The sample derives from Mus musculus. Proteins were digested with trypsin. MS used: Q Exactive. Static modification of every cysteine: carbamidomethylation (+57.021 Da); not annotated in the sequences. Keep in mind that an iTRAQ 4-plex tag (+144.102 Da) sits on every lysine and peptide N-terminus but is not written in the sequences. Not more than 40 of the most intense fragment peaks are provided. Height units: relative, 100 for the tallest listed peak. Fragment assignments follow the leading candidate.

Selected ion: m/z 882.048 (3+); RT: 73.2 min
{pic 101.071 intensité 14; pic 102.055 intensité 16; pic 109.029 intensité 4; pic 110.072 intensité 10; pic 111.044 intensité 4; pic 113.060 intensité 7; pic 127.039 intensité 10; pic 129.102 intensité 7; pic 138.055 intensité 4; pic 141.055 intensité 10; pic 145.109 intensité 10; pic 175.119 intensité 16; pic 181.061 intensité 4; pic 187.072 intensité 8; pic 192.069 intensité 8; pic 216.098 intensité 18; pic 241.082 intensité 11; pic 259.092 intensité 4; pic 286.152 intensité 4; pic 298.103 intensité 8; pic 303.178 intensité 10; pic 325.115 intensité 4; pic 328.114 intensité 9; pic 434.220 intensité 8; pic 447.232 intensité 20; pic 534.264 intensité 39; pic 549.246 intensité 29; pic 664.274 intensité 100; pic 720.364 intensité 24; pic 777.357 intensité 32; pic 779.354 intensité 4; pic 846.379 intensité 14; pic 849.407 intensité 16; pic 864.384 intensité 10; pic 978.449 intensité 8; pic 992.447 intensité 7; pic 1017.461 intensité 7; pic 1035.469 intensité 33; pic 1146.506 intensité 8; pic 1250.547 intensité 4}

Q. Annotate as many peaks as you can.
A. 175.119: y1 | 447.232: y4 | 534.264: y5 | 720.364: y7 | 849.407: y8 | 978.449: y9 | 1035.469: y10 | 303.178: b2 | 434.220: b3 | 549.246: b4 | 664.274: b5 | 777.357: b6 | 864.384: b7 | 992.447: b8 | 286.152: y2-NH3 | 1017.461: y10-H2O | 1146.506: y11-NH3 | 846.379: b7-H2O | 187.072: int EG | 216.098: int SQ | 241.082: int EE-H2O | 259.092: int EE | 101.071: immonium Q | 102.055: immonium E | 145.109: tag ion

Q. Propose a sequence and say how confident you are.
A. GTMDDISQEEGSSQGEESVSGSQR
Match confidence: almost certain

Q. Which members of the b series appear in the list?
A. b2, b3, b4, b5, b6, b7 and b8.